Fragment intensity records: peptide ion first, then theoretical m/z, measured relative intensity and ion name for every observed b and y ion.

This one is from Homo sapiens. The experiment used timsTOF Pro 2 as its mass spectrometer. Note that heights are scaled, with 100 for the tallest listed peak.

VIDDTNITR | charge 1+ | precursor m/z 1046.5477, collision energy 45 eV
872.436|100.00 = b8
443.214|83.74 = b4
604.341|82.52 = y5
544.261|72.51 = b5
503.294|63.77 = y4
719.368|52.49 = y6

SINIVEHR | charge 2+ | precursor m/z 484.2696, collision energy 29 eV
767.416|100.00 = y6
540.289|81.45 = y4
653.373|72.02 = y5
315.166|50.34 = b3
428.250|34.96 = b4
441.220|23.07 = y3
312.178|21.33 = y2
880.500|10.14 = y7

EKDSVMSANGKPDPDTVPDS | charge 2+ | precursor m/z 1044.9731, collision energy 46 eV
730.325|100.00 = y7
318.130|72.95 = y3
1241.564|70.02 = y12
1571.701|69.43 = b15
373.172|65.87 = b3
1019.446|64.11 = b10
559.272|53.52 = b5
848.382|48.24 = b8
942.405|47.66 = y9
777.345|41.19 = b7
1127.521|39.40 = y11
1147.541|27.05 = b11
1359.621|24.71 = b13

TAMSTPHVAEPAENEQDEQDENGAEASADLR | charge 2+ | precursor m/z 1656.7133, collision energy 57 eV
304.133|100.00 = b3
288.203|96.73 = y2
632.336|81.98 = y6
561.299|80.32 = y5
825.392|80.32 = b8
726.324|76.22 = b7
889.437|57.37 = y9
1025.472|57.37 = b10
1504.651|32.79 = y14
1247.550|21.31 = y12

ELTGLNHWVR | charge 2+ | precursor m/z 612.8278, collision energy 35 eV
460.267|100.00 = y3
982.522|90.28 = y8
401.203|84.23 = b4
711.369|75.15 = y5
597.326|66.06 = y4
824.453|35.77 = y6
881.474|33.33 = y7
951.468|30.91 = b8

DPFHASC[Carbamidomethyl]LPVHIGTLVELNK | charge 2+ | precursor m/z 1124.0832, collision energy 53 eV
986.588|100.00 = y9
1124.519|97.22 = b10
497.214|74.12 = b4
568.251|74.12 = b5
815.314|63.62 = b7
816.483|61.52 = y7
873.504|51.76 = y8
503.282|50.34 = y4
928.398|39.16 = b8
655.283|34.96 = b6
1123.647|23.78 = y10

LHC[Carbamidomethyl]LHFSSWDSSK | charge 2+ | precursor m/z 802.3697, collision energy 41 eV
251.150|100.00 = b2
321.177|98.68 = y3
436.204|67.33 = y4
796.347|62.11 = y7
411.181|60.79 = b3
709.315|60.79 = y6
943.416|58.15 = y8
1193.559|54.25 = y10
661.324|52.93 = b5
1080.474|45.09 = y9
1353.589|41.19 = y11
808.392|21.57 = b6
982.456|18.30 = b8

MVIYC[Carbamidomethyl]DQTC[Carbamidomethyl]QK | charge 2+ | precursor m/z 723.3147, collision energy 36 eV
939.366|100.00 = y7
664.308|86.77 = y5
435.202|68.65 = y3
1102.429|64.45 = y8
1215.513|60.84 = y9

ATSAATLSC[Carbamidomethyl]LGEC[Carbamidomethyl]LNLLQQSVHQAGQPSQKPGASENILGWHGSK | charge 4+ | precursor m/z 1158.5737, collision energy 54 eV
291.166|100.00 = y3
503.246|96.24 = b6
784.410|50.78 = y7
1300.652|40.65 = y25 2+
703.362|39.04 = b8
671.326|36.35 = y6
1485.252|36.35 = y28 2+
1364.681|31.54 = y26 2+
863.393|31.01 = b9
1140.580|28.88 = y10
1452.723|27.27 = y14
1033.498|26.20 = b11

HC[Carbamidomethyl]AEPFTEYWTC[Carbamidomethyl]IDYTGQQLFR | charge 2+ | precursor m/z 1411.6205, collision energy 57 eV
298.097|100.00 = b2
691.389|89.99 = y5
1240.632|84.52 = y10
498.177|72.71 = b4
748.410|70.90 = y6
843.345|65.48 = b7
1012.521|60.01 = y8
972.388|59.08 = b8
1135.451|48.19 = b9

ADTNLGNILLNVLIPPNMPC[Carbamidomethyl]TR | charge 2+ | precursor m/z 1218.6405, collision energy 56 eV
972.439|100.00 = y8
533.250|51.66 = y4
912.479|48.34 = b9
1198.607|43.90 = y10
515.246|39.45 = b5
799.394|33.89 = b8
1025.563|33.33 = b10
686.310|14.44 = b7

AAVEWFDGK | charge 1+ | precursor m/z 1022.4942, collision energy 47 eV
371.193|100.00 = b4
704.340|100.00 = b6
819.367|92.24 = b7
466.230|84.42 = y4
652.309|79.98 = y5
557.272|74.46 = b5